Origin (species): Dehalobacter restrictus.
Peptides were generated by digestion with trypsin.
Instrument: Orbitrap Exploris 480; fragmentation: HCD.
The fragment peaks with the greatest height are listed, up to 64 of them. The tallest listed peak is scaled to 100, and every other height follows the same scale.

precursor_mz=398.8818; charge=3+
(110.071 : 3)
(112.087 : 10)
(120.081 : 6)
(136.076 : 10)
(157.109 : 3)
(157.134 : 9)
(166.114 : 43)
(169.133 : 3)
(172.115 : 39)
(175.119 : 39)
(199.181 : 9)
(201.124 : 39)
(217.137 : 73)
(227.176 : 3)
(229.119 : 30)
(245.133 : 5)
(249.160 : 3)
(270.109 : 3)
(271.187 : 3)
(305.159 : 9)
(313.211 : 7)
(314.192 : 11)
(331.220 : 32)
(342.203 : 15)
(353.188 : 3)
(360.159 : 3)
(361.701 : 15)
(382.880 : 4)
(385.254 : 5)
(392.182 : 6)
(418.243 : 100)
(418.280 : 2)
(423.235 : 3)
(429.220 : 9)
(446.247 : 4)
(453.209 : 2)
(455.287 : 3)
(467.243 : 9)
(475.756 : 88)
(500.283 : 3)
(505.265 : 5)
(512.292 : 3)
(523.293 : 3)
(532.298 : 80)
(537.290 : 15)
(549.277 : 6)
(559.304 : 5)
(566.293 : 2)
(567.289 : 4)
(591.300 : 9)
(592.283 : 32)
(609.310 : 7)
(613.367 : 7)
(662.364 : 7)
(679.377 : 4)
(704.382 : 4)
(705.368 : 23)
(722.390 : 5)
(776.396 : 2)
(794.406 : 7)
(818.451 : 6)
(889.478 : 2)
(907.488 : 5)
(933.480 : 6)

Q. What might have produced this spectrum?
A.
1) MLDLLYDRR (prob. 99%)

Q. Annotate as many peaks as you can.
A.
R-NH3 immonium: 112.087
Y immonium: 136.076
y(1)-H2O+: 157.109
y(2)++: 166.114
y(1)+: 175.119
int. LL-CO: 199.181
int. LD-CO: 201.124
a(2)+: 217.137
int. LL: 227.176
int. LD: 229.119
b(2)+: 245.133
y(4)++: 305.159
y(2)-H2O+: 313.211
y(2)-NH3+: 314.192
y(2)+: 331.220
int. LDL: 342.203
y(5)-NH3++: 353.188
b(3)+: 360.159
y(5)++: 361.701
int. LYD: 392.182
y(6)++: 418.243
y(3)-NH3+: 429.220
y(3)+: 446.247
int. LDLL: 455.287
y(7)-NH3++: 467.243
y(7)++: 475.756
int. DLLY: 505.265
y(8)-H2O++: 523.293
y(8)++: 532.298
y(4)-H2O+: 591.300
y(4)-NH3+: 592.283
y(4)+: 609.310
y(5)-H2O+: 704.382
y(5)-NH3+: 705.368
y(5)+: 722.390
y(6)-NH3+: 818.451
y(7)-NH3+: 933.480

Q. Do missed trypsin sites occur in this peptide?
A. Missed sites: 1, after R8.

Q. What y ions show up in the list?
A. y1, y2, y3, y4, y5, y6, y7 and y8.

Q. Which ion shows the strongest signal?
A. The signal at m/z 418.243 is annotated y(6)++: the last 6 residues (LLYDRR), charge 2+.